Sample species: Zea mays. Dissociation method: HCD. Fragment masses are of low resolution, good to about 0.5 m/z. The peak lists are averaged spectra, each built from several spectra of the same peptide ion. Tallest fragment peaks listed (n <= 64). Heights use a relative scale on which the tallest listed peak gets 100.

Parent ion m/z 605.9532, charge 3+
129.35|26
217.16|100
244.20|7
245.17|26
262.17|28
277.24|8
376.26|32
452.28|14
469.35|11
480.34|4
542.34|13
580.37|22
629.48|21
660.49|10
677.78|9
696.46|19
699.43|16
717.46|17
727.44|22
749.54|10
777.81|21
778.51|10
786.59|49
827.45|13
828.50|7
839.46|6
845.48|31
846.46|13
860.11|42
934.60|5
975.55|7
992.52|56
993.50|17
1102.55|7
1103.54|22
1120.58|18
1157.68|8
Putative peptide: PFSINHQFEGPWNDK, probability 99%
Matched intensity: 70% | Stretches of unproven order: S3-N5, E9-G10, P11-W12, D14-K15
Fragment ions:
a2+ 217.16
y2-H2O+ 244.20
b2+ 245.17
y2+ 262.17
y3+ 376.26
y10++ 629.48
b6+ 696.46
y6-NH3+ 699.43
y13++ 786.59
y7+ 845.48
y7+ isotope 846.46
y14++ 860.11
y8-NH3+ 975.55
y8+ 992.52
y8+ isotope 993.50
y9-H2O+ 1102.55
y9-NH3+ 1103.54
y9+ 1120.58
b10+ 1157.68